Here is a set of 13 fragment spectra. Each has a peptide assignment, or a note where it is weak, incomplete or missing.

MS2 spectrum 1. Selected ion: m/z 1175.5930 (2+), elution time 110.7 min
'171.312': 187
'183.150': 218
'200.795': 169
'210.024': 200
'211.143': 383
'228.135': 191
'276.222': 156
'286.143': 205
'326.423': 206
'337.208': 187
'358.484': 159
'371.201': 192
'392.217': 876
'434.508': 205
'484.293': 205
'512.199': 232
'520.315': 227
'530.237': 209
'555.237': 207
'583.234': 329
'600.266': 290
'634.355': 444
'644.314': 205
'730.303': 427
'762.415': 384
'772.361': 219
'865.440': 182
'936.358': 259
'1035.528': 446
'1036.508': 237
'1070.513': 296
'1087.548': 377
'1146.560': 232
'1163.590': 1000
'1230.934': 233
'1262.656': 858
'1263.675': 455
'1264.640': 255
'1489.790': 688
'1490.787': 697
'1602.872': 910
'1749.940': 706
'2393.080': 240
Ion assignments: y3 +PLY 392.217, y4 +K 520.315, y5 +N 634.355, y6 +Q 762.415, y8 +C(cam)I 1035.528, y9 +Q 1163.590, y10 +V 1262.656, y12 +NL 1489.790, y13 +L 1602.872, y14 +F 1749.940, b3 +GDL 286.143, b6 +ENA 600.266, b10 1087.548, y9-NH3 1146.560, b5-NH3 512.199, b6-NH3 583.234, b7-NH3 730.303, b10-NH3 1070.513, internal PL-CO 183.150, internal PL 211.143, internal LN 228.135, internal IQNK 484.293, internal QC(cam)IQ 530.237, y12 iso1 1490.787
Potential peptides:
  GDLENAFLNLVQC(cam)IQNKPLY at M+1: 90%
Modified residues: carbamidomethylation on C13
Explained intensity: 72%
Species: Homo sapiens
Measured neutral mass: 2349.171 Da (M+1 peak)

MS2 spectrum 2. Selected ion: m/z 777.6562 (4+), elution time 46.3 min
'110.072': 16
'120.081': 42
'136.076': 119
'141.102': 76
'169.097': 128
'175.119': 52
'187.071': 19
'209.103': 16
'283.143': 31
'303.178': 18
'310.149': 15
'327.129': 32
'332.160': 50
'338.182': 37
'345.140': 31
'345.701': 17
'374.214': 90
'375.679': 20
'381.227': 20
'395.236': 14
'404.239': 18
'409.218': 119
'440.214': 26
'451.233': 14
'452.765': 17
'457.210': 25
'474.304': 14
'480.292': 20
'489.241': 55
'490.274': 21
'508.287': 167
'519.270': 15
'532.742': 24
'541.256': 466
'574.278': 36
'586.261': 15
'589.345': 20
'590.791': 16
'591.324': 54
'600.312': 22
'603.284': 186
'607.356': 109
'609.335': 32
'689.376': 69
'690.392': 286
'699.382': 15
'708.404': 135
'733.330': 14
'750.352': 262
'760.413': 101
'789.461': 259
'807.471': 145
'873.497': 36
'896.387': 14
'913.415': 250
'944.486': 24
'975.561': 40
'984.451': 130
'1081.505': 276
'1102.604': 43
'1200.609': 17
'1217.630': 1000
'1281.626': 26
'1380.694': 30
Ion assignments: y1 +R 175.119, y2 +Q 303.178, y3 +A 374.214, y4 +D 489.241, y5 +N 603.284, y6 +F 750.352, y6++ 375.679, y7 +Y 913.415, y7++ 457.210, y8 +A 984.451, y9 +P 1081.505, y9++ 541.256, y10++ +V 590.791, y11 +T 1281.626, y12 +V 1380.694, y17++ 944.486, b20+++ 708.404, y5-NH3 586.261, y6-NH3 733.330, y7-NH3 896.387, y9-NH3++ 532.742, internal PA-CO 141.102, internal PA 169.097, internal DA 187.071, internal HA 209.103, internal THA 310.149, internal PAY 332.160, internal VTH 338.182, internal VTHA 409.218, immonium H 110.072, immonium F 120.081, immonium Y 136.076
Potential peptides:
  KETAEAYLGKKVTHAVVTVPAYFNDAQR at M+1: 90%
Modified residues: none
Explained intensity: 50%
Species: Homo sapiens
Measured neutral mass: 3106.596 Da (M+1 peak)

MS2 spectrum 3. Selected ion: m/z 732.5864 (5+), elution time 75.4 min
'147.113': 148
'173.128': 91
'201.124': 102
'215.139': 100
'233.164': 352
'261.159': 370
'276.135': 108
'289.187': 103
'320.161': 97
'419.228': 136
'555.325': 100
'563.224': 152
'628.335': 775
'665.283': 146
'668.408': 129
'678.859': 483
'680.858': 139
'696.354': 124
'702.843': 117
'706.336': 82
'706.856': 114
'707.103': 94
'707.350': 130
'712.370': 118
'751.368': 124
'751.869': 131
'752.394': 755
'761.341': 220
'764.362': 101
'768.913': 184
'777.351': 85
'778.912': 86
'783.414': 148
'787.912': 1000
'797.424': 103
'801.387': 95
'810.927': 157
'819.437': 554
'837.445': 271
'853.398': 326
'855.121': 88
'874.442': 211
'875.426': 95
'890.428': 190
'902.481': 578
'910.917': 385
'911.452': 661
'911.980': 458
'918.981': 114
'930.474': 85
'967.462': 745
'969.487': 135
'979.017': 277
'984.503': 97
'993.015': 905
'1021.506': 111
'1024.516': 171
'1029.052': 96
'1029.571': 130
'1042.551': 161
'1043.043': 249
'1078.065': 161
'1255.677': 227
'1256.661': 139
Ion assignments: y1 +K 147.113, y3 +AA 289.187, y10 1029.571, y12++ +PE 628.335, y12+++ 419.228, y13++ +T 678.859, y14++ +F 752.394, y15++ +A 787.912, y16++ +V 837.445, y17++ +Y 918.981, b5 555.325, b6 +I 668.408, b13++ 712.370, b14++ +I 768.913, b15++ +T 819.437, b18++ +PSY 993.015, b19++ +V 1042.551, b20++ +A 1078.065, y2-NH3 201.124, y15-H2O++ 778.912, b15-NH3++ 810.927, b17-H2O++ 902.481, b18-NH3++ 984.503, internal IT 215.139, internal AFT 320.161
Potential peptides:
  GRVEIIANDQGNRITPSYVAFTPEGERLIGDAAK at M+1: 90%
Modified residues: none
Explained intensity: 49%
Species: Homo sapiens
Measured neutral mass: 3657.896 Da (M+1 peak)

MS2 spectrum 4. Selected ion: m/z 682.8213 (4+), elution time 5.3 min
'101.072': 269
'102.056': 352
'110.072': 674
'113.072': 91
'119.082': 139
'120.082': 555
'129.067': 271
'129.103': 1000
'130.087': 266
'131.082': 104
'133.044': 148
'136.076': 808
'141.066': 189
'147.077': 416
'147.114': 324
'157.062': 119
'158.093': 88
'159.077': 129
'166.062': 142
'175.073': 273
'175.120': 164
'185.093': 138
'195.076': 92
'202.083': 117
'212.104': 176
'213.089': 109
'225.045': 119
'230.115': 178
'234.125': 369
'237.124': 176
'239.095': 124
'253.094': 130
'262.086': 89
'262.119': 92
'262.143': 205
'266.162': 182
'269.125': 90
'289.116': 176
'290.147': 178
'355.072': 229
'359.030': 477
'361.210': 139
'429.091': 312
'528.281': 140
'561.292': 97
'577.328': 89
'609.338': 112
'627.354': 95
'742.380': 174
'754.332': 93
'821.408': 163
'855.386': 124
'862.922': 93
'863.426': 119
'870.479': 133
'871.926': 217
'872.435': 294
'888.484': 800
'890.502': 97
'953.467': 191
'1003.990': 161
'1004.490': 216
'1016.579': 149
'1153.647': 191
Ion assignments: y1 +K 147.114, y2 +D 262.143, y3 +V 361.210, y8 888.484, y9 +K 1016.579, y10 +H 1153.647, y10++ 577.328, y14++ 821.408, y15++ +T 871.926, y16++ +Y 953.467, y17++ +T 1003.990, b2 +SS 175.073, b3 +N 289.116, y1-H2O 129.103, y1-NH3 130.087, y8-H2O 870.479, y15-H2O++ 862.922, y15-NH3++ 863.426, b2-H2O 157.062, a2 147.077, internal GT-CO 131.082, internal GT-H2O 141.066, internal GT 159.077, internal PS 185.093, internal SN 202.083, internal TQ-H2O 212.104, internal TQ 230.115, internal NF-CO 234.125, internal DH 253.094, internal TC(cam) 262.086, internal NF 262.119, internal HK 266.162, internal PSNTK 528.281, internal PSNTKV 627.354, immonium Q 101.072, immonium H 110.072, immonium F 120.082, immonium C(cam) 133.044, immonium Y 136.076, y15++ iso1 872.435, y17++ iso1 1004.490
Potential peptides:
  SSNFGTQTYTC(cam)NVDHKPSNTKVDK: 99%
Modified residues: carbamidomethylation on C11
Explained intensity: 73%
Species: Homo sapiens
Measured neutral mass: 2727.256 Da

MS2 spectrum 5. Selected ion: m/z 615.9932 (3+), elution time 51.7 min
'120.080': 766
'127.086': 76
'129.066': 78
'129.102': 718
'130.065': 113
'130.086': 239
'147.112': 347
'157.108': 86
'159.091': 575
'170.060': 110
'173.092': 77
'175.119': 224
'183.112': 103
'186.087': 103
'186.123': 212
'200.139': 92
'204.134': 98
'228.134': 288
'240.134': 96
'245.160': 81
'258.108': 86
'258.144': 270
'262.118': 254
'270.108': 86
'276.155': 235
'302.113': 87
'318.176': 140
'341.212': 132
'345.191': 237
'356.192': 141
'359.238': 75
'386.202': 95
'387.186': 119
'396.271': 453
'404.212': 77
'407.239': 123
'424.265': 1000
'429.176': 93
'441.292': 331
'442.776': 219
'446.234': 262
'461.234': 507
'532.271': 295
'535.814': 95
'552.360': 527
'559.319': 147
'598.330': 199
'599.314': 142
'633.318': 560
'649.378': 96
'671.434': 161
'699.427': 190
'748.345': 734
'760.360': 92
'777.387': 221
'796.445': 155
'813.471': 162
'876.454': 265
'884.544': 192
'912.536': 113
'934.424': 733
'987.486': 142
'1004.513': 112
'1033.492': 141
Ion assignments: y1 +K 147.112, y2 +E 276.155, y3 +Q 404.212, y4 +G 461.234, y5 +A 532.271, y6 +T 633.318, y7 +D 748.345, y8 +W 934.424, y9 +V 1033.492, b4 424.265, b5 +K 552.360, b6 +F 699.427, b7 +N 813.471, b7++ 407.239, b8 +V 912.536, y1-H2O 129.102, y1-NH3 130.086, y2-H2O 258.144, y3-H2O 386.202, y3-NH3 387.186, b6-H2O++ 341.212, b7-NH3 796.445, b14-NH3++ 777.387, a4 396.271, a6 671.434, a8 884.544, internal AG 129.066, internal TA 173.092, internal GQ 186.087, internal QE 258.108, internal FN 262.118, internal WD 302.113, immonium F 120.080, immonium W 159.091
Potential peptides:
  RGPIKFNVWDTAGQEK: 99%
Modified residues: none
Explained intensity: 70%
Species: Homo sapiens
Measured neutral mass: 1844.958 Da

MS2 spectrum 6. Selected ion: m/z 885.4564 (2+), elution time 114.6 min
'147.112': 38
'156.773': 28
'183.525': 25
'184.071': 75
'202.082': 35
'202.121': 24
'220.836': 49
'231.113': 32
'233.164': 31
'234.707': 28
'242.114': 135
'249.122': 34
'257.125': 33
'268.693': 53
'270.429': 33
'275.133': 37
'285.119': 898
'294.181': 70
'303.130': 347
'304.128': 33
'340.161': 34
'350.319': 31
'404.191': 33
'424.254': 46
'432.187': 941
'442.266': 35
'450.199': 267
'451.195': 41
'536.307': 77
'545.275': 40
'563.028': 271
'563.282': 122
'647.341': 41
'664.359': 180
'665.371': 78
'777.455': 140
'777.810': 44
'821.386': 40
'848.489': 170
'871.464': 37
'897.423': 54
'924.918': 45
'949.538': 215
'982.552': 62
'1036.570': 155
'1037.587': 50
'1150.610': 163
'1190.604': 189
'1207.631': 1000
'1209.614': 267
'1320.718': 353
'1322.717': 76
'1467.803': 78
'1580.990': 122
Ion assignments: y1 +K 147.112, y2 +F 294.181, y4 +EL 536.307, y5 +Q 664.359, y6 +I 777.455, y7 +A 848.489, y8 +T 949.538, y9 +S 1036.570, y10 +N 1150.610, y11 +G 1207.631, y12 +I 1320.718, b2 +(carb)-AS 202.082, b3 +T 303.130, b4 +F 450.199, b5 +I 563.282, b8 +GNS 821.386, y5-NH3 647.341, y11-NH3 1190.604, b2-H2O 184.071, b3-H2O 285.119, b4-H2O 432.187, b5-H2O 545.275, a3 275.133, internal TF-H2O 231.113, internal TF 249.122
Potential peptides:
  (carb)-ASTFIGNSTAIQELFK: 99%
Modified residues: carbamylation on the N-terminus
Explained intensity: 75%
Species: Homo sapiens
Measured neutral mass: 1768.898 Da

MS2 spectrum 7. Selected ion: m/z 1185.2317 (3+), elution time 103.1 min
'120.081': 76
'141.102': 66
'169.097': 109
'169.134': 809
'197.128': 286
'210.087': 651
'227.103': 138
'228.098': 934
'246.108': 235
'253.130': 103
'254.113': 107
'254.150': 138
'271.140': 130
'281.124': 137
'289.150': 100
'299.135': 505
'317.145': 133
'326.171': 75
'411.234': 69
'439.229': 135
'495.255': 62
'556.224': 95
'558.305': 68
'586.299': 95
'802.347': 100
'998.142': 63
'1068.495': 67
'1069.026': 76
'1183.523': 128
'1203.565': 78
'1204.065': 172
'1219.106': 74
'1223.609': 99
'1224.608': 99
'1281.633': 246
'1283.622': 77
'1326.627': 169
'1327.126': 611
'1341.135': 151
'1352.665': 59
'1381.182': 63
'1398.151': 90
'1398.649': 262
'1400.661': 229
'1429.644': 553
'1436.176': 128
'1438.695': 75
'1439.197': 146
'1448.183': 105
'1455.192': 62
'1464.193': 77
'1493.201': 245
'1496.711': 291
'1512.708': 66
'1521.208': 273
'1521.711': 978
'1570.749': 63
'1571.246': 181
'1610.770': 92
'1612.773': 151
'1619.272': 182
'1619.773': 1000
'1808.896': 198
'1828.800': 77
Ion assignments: y7 802.347, y13 1429.644, y23++ 1326.627, y26++ +GAF 1464.193, y28++ +GG 1521.208, y29++ +V 1570.749, y30++ +P 1619.272, b3 +GST 246.108, b4 +A 317.145, y26-H2O++ 1455.192, y28-NH3++ 1512.708, y30-NH3++ 1610.770, b3-H2O 228.098, b4-H2O 299.135, b6-H2O 495.255, a4 289.150, internal PVG 254.150, internal VGGG 271.140, internal PVE 326.171, internal PVGGGA 439.229, internal PVEDD 556.224, immonium F 120.081, y29++ iso1 1571.246
Potential peptides:
  GSTAPVGGGAFPTIVEREPWDGRDGELPVEDDID: 60%
Measured neutral mass: 3552.673 Da

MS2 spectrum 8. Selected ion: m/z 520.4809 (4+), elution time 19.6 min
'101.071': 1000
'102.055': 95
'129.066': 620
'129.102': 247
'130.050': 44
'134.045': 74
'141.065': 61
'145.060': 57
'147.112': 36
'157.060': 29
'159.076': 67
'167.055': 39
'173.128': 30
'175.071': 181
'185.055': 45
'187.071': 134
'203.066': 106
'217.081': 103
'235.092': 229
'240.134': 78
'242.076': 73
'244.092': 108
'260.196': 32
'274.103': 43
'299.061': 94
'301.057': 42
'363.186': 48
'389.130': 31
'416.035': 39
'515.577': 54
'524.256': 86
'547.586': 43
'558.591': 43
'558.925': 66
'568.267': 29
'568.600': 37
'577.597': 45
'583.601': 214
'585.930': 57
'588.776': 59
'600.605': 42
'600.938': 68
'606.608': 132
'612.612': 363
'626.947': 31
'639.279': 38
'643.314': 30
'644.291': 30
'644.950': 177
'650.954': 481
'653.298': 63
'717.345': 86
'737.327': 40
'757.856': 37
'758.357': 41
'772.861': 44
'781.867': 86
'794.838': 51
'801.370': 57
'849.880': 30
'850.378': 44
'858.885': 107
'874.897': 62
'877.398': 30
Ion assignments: y1 +D 134.045, y2 +T 235.092, y3 +K 363.186, y7 877.398, y9++ +GI 524.256, y10++ +E 588.776, y11++ +E 653.298, y12++ +K 717.345, y13++ +E 781.867, y15++ +GE 874.897, y15+++ 583.601, y16+++ +S 612.612, y17+++ +D 650.954, b2 +GA 129.066, b3 +D 244.092, y2-H2O 217.081, y11-H2O++ 644.291, y13-H2O++ 772.861, a2 101.071, internal SG 145.060, internal AD-CO 159.076, internal DS-CO 175.071, internal DS-H2O 185.055, internal AD 187.071, internal DS 203.066, internal ADS 274.103, internal DSGE 389.130, immonium E 102.055
Potential peptides:
  GADSGEEKEEGINREDKTD: 99%
Modified residues: none
Explained intensity: 68%
Species: Homo sapiens
Measured neutral mass: 2077.894 Da

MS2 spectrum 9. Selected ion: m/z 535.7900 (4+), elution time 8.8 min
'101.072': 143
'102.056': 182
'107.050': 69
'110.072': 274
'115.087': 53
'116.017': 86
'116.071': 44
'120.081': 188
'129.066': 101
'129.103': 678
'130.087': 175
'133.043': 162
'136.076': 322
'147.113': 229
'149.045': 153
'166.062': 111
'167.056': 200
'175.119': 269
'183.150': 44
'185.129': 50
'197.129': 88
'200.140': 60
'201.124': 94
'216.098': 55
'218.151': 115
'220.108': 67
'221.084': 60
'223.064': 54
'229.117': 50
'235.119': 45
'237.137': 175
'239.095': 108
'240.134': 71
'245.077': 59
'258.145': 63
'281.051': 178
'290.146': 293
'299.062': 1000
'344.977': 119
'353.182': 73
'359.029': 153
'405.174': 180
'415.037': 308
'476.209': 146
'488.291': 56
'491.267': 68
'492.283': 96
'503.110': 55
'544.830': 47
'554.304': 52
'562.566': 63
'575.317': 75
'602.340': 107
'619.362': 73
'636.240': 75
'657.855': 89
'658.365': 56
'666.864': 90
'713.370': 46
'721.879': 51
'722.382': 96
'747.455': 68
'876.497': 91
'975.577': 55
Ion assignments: y1 +K 147.113, y2 +A 218.151, y4 +C(cam)L 491.267, y5 +K 619.362, y6 +K 747.455, y7 +E 876.497, y8 +V 975.577, y8++ 488.291, y9++ +L 544.830, y10++ +D 602.340, y11++ +E 666.864, b4 492.283, y1-H2O 129.103, y1-NH3 130.087, y2-H2O 200.140, y2-NH3 201.124, y11-H2O++ 657.855, y12-NH3++ 722.382, b5-H2O 575.317, immonium Q 101.072, immonium E 102.056, immonium C(cam) 133.043, immonium Y 136.076
Potential peptides:
  KVTYTSQEDLVEKKC(cam)LAK: 99%
Modified residues: carbamidomethylation on C15
Explained intensity: 37%
Species: Homo sapiens
Measured neutral mass: 2139.131 Da

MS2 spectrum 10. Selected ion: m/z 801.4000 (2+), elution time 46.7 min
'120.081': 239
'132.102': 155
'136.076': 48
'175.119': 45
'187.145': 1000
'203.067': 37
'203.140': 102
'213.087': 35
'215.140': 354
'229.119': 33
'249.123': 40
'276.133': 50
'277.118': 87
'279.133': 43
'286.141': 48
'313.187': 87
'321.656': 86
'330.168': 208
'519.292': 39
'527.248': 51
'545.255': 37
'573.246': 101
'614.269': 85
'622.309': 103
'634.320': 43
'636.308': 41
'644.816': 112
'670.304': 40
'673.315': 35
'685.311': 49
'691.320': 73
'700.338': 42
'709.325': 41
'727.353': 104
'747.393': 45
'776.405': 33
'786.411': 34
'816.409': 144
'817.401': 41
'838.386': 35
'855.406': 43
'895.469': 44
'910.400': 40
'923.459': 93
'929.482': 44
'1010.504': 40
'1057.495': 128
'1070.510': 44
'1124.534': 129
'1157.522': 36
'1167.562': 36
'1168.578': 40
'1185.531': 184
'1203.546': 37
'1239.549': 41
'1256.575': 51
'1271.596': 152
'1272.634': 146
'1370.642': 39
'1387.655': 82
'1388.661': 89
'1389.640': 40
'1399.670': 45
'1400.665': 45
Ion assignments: y1 +L 132.102, y2 +A 203.140, y8 816.409, y9 +L 929.482, y12 +SQQ 1272.634, y13 +D 1387.655, b2 +TL 215.140, b3 +D 330.168, b5 +SQ 545.255, b6 +Q 673.315, b7 +L 786.411, b8 +H 923.459, b9 +S 1010.504, b11 +GG 1124.534, b12 +F 1271.596, b12++ 636.308, b13 +Q 1399.670, b13++ 700.338, y3-H2O 313.187, y11-NH3 1168.578, y13-NH3 1370.642, b5-H2O 527.248, b13-H2O++ 691.320, b14-NH3++ 727.353, a2 187.145, a8 895.469, internal DS 203.067, internal LD 229.119, internal FQ 276.133, immonium F 120.081, y13 iso1 1388.661, b13 iso1 1400.665
Potential peptides:
  TLDSQQLHSGGFQAL: 99%
Modified residues: none
Explained intensity: 67%
Species: Homo sapiens
Measured neutral mass: 1600.785 Da

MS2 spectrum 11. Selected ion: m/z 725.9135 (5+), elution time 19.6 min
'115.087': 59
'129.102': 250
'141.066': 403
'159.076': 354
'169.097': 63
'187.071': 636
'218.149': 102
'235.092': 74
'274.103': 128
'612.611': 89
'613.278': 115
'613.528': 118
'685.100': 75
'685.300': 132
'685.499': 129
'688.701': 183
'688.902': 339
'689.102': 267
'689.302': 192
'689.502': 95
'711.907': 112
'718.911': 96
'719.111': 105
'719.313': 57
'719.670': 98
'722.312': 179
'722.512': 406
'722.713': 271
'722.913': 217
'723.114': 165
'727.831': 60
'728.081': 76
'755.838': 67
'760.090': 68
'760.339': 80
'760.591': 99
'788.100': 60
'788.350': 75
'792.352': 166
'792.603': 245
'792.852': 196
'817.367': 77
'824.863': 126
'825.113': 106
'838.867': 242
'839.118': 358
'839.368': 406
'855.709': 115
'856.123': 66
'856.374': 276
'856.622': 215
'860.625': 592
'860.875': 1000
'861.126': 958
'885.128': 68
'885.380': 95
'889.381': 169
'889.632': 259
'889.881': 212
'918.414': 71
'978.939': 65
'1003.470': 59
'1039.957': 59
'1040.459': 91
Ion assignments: y2 +TD 235.092, y16++ 918.414, y16+++ 612.611, y19++ +GAD 1039.957, y23+++ 817.367, y24+++ +N(deam) 855.709, y32^5 688.701, b2 +AD 187.071, b3 +S 274.103, a2 159.076, prec-H2O^5 722.312, prec-NH3^5 722.512, y32^5 iso1 688.902, y32^5 iso2 689.102, y32^5 iso3 689.302, prec-NH3^5 iso1 722.713, prec-NH3^5 iso2 722.913, prec-NH3^5 iso3 723.114, y19++ iso1 1040.459
Potential peptides:
  ADSGEEENTKN(deam)GGEKGADSGEEKEEGINREDKTD: 50%
  ADSGEEEN(deam)TKNGGEKGADSGEEKEEGINREDKTD: 10%
Localization is not certain.
Measured neutral mass: 3624.531 Da

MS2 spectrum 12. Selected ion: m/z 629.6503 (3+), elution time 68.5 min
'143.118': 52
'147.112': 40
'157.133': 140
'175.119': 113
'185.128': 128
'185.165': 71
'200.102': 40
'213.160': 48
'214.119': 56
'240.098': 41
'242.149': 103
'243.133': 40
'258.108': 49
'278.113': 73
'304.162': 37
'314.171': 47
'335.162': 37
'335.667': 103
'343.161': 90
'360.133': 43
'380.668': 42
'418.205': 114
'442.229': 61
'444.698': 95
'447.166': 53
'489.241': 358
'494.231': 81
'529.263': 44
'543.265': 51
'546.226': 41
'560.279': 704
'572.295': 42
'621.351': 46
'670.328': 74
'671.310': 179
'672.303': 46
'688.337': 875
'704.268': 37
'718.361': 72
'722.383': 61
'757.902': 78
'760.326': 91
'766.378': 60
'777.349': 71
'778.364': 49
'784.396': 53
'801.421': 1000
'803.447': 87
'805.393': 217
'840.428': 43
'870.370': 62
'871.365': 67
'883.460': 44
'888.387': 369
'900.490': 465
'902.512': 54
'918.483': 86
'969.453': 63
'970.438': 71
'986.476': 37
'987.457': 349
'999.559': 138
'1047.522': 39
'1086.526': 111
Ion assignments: y1 +R 175.119, y2 +E 304.162, y3 +N 418.205, y4 +A 489.241, y5 +A 560.279, y6 +Q 688.337, y7 +L 801.421, y8 +V 900.490, y9 +V 999.559, b2 +AL 185.128, b3 +E 314.171, b4 +Q 442.229, b5 +S 529.263, b7 +C(cam)A 760.326, b8 +Q 888.387, b9 +V 987.457, b10 +V 1086.526, y6-H2O 670.328, y6-NH3 671.310, y6-H2O++ 335.667, y7-NH3 784.396, y8-NH3 883.460, b8-H2O 870.370, b8-NH3 871.365, b9-H2O 969.453, b9-NH3 970.438, a2 157.133, internal VL-CO 185.165, internal AQ 200.102, internal VL 213.160, internal EQ-H2O 240.098, internal LQ 242.149, internal LE 243.133, internal EQ 258.108, internal C(cam)AQ 360.133, internal QSC(cam)A 447.166
Potential peptides:
  ALEQSC(cam)AQVVLQAANER: 99%
Modified residues: carbamidomethylation on C6
Explained intensity: 78%
Species: Homo sapiens
Measured neutral mass: 1885.929 Da

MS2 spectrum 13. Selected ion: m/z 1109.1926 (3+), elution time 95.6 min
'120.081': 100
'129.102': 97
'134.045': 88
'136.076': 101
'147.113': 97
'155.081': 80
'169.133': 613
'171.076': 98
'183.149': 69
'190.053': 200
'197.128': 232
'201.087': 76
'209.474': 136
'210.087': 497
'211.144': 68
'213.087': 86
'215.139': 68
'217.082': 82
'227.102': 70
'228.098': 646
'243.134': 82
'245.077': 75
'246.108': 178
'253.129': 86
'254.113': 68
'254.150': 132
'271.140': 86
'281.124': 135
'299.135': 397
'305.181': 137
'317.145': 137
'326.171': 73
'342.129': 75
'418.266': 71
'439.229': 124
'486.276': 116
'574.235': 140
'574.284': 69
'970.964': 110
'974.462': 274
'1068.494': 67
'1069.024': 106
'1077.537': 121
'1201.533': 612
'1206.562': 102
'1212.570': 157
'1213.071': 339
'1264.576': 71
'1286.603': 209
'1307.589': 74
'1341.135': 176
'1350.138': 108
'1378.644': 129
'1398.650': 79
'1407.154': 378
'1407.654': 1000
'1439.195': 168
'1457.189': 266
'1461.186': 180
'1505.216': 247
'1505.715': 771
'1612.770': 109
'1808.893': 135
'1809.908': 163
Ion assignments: y1 +D 134.045, y5 574.235, y11 1201.533, y21++ 1212.570, y24++ +GAF 1350.138, y25++ +G 1378.644, y26++ +G 1407.154, y28++ +PV 1505.216, b3 +GST 246.108, b4 +A 317.145, y24-H2O++ 1341.135, y26-NH3++ 1398.650, b3-H2O 228.098, b4-H2O 299.135, internal PVG 254.150, internal VGGG 271.140, internal PVE 326.171, internal PVGGGA 439.229, immonium F 120.081, y21++ iso1 1213.071, y26++ iso1 1407.654, y28++ iso1 1505.715
Potential peptides:
  GSTAPVGGGAFPTIVEREPWDGRDGELPVEDD: 90%
Modified residues: none
Explained intensity: 52%
Species: Homo sapiens
Measured neutral mass: 3324.556 Da

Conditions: The sample is from Homo sapiens. MS2 fragmentation method: HCD.